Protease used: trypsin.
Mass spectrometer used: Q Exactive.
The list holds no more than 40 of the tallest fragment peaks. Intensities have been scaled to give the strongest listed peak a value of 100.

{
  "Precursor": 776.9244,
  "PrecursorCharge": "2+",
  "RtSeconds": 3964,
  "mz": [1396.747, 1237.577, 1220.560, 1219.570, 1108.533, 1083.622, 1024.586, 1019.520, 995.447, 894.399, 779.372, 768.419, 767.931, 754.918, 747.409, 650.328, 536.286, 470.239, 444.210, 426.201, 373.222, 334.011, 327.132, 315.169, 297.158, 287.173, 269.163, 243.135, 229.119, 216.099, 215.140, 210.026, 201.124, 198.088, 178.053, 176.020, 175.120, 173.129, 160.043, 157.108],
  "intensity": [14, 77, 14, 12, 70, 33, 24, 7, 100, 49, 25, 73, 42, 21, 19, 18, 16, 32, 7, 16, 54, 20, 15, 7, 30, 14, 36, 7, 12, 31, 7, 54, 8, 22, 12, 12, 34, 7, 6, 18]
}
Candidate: RPTDTQIVIPAGER (good)
Formula: C66H113N21O22 | Precursor mass error: -1.7 ppm | Explained intensity: 25% | Bonds covered: 4 of 13
Fragment ions: 157.11 -> y_1-H2O, 175.12 -> y_1, 470.24 -> b_4, 767.93 -> precursor-H2O^2, 768.42 -> precursor-NH3^2, 1024.59 -> b_9, 1083.62 -> y_10, 1396.75 -> y_13